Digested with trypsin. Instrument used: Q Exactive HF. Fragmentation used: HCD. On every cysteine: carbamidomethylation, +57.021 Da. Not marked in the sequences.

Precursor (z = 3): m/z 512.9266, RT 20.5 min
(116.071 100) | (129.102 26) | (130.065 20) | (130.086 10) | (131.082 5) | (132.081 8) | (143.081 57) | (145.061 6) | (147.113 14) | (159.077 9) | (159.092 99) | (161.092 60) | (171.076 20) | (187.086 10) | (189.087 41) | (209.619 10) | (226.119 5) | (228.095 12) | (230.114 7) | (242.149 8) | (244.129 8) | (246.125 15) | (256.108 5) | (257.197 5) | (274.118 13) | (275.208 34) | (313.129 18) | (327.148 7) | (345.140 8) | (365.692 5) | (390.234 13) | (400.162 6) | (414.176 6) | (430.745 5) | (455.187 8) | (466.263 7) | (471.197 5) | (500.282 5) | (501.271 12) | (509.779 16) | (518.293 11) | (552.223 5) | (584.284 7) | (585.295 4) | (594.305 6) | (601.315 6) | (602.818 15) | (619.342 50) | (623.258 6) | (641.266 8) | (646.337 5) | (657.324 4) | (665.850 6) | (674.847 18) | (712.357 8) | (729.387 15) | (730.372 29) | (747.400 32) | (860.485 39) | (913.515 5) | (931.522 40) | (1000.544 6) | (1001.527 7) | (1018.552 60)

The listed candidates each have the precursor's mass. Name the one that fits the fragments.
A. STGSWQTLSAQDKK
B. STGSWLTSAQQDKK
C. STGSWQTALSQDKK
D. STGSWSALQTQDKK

D, that is, STGSWSALQTQDKK. The b and y ions that match come to 10 for A, 10 for B, 10 for C and 16 for D.

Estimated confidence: firm, 99%
Peak identities: 129.102 -> y1-H2O | 130.086 -> y1-NH3 | 131.082 -> internal-TG-CO | 145.061 -> internal-GS | 147.113 -> y1 | 159.077 -> internal-TG | 159.092 -> W immonium | 161.092 -> a2 | 171.076 -> b2-H2O | 189.087 -> b2 | 228.095 -> b3-H2O | 230.114 -> internal-QT | 242.149 -> internal-LQ | 244.129 -> internal-DK | 246.125 -> internal-SW-CO | 256.108 -> internal-SW-H2O | 257.197 -> y2-H2O | 274.118 -> internal-SW | 275.208 -> y2 | 345.140 -> internal-TQD | 365.692 -> y6-NH3++ | 390.234 -> y3 | 430.745 -> y7++ | 466.263 -> y8++ | 500.282 -> y4-H2O | 501.271 -> y4-NH3 | 509.779 -> y9++ | 518.293 -> y4 | 594.305 -> y10-NH3++ | 602.818 -> y10++ | 619.342 -> y5 | 646.337 -> y11++ | 674.847 -> y12++ | 729.387 -> y6-H2O | 730.372 -> y6-NH3 | 747.400 -> y6 | 860.485 -> y7 | 913.515 -> y8-H2O | 931.522 -> y8 | 1000.544 -> y9-H2O | 1001.527 -> y9-NH3 | 1018.552 -> y9